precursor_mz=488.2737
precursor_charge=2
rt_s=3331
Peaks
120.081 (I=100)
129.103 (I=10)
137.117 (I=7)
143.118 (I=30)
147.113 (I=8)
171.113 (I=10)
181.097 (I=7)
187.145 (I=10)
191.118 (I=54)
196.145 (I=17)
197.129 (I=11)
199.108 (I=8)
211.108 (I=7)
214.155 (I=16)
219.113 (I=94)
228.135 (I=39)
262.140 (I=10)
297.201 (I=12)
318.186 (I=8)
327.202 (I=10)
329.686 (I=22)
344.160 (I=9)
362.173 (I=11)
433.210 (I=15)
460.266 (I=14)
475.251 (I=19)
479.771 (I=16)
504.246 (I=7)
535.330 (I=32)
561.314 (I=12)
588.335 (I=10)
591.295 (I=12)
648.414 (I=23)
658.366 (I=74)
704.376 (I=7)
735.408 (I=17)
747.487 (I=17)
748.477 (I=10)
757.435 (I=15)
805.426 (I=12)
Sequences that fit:
#1 FAVPTYAAK(+8) 0.99
Formula: C41[13C]6H70N8[15N]2O12; Theoretical neutral mass: 974.5317 Da; Error: +1.2 ppm; Matched intensity: 63%; Backbone bonds with an ion: 5 of 8; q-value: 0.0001; Taxon: Homo sapiens; Measured neutral mass: 974.533 Da; Order taken from the database: F1-A2, A7-K9
Assignments:
m/z 120.081: immonium F
m/z 137.117: y(1)-18
m/z 143.118: internal AV-28
m/z 171.113: internal AV
m/z 181.097: internal PT-18
m/z 191.118: a(2)
m/z 197.129: internal VP
m/z 199.108: internal PT
m/z 219.113: b(2)
m/z 297.201: y(3)
m/z 318.186: b(3)
m/z 329.686: y(6)^2+
m/z 344.160: internal PTY-18
m/z 362.173: internal PTY
m/z 433.210: internal PTYA
m/z 460.266: y(4)
m/z 504.246: internal PTYAA
m/z 561.314: y(5)
m/z 658.366: y(6)
m/z 757.435: y(7)

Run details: The sample under study is from Homo sapiens. Recorded for this sample: strain: MKN-74; material: cells; health: stomach cancer; fraction: fraction 7. Digestion enzyme: trypsin. Peptides were fragmented with HCD and the spectra were recorded on Q Exactive.